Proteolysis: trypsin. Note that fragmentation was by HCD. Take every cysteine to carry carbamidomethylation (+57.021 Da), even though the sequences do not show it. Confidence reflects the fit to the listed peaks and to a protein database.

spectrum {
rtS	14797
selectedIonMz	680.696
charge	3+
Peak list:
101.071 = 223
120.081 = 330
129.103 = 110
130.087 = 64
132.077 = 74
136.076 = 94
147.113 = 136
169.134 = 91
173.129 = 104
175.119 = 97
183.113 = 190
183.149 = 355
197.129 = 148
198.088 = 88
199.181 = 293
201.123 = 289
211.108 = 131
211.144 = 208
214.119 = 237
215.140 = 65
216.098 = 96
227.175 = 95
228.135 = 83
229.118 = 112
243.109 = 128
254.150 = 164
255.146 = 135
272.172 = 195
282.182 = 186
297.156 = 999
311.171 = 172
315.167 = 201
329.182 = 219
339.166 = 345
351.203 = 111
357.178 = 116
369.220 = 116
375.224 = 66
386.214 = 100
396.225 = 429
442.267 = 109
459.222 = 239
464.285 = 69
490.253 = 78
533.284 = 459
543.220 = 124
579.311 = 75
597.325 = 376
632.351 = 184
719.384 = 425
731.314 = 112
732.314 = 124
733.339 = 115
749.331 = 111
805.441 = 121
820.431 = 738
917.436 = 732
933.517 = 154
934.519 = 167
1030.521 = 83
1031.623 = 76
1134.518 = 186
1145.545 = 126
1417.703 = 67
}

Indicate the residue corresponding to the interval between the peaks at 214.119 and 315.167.
The gap is 101.048, which matches threonine (T), residue mass 101.048.

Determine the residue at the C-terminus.
That is lysine (K).

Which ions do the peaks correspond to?
  147.113 y1
  375.224 y3
  490.253 y4
  917.436 y8
  459.222 y8++
  1030.521 y9
  1145.545 y10
  214.119 b2
  315.167 b3
  129.103 y1-H2O
  130.087 y1-NH3
  297.156 b3-H2O
  396.225 b4-H2O
  282.182 PIA internal
  543.220 PSGWD internal
  597.325 PIASID internal

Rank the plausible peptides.
1. (carb)-GLTVPIASIDIPSGWDVEK (confident)

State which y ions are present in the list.
y1, y3, y4, y8, y9 and y10.

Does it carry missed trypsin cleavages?
The peptide contains none.

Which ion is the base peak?
The identity of the m/z 297.156 peak is b3-H2O: the first 3 residues (GLT), charge 1+ after loss of water.

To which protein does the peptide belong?
NAD(P)H-hydrate epimerase (NAXE, Q8NCW5), residues 209 to 227.